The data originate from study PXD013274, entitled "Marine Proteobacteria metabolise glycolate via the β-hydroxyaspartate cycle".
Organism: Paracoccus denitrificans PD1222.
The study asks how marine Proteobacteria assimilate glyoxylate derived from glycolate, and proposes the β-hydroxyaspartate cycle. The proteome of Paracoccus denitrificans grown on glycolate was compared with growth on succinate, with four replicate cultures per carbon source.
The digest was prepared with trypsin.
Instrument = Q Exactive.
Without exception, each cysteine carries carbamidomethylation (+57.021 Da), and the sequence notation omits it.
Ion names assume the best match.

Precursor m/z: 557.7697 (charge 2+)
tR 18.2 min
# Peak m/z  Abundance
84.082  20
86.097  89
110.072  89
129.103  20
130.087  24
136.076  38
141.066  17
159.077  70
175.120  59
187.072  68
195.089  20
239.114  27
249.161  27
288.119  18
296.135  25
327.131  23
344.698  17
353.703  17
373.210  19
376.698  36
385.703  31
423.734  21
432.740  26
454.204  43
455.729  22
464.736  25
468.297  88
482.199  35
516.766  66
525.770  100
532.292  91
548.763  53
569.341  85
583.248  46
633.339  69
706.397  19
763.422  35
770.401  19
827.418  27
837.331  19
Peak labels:
  86.097 L/I immonium
  110.072 H immonium
  159.077 a2
  175.120 y1
  187.072 b2
  195.089 internal-GH
  239.114 internal-HT
  288.119 b3
  296.135 internal-TGH
  327.131 b4-H2O
  353.703 y6-CH4SO++
  376.698 y6-H2O++
  385.703 y6++
  432.740 y8-CH4SO++
  454.204 a5
  455.729 y8-H2O++
  464.736 y8++
  468.297 y4-CH4SO
  482.199 b5
  525.770 precursor-CH4SO++
  532.292 y4
  548.763 precursor-H2O++
  569.341 y5-CH4SO
  583.248 b6
  633.339 y5
  706.397 y6-CH4SO
  763.422 y7-CH4SO
  770.401 y6
  827.418 y7
Peptide: DATGHTPIM(+15.99)R (99%)
Modified residues: oxidation on M9 | Cleavages seen: 6 of 9 | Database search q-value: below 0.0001 | From protein: Aromatic-amino-acid aminotransferase (tyrB, P95468) | Measured neutral mass: 1113.525 Da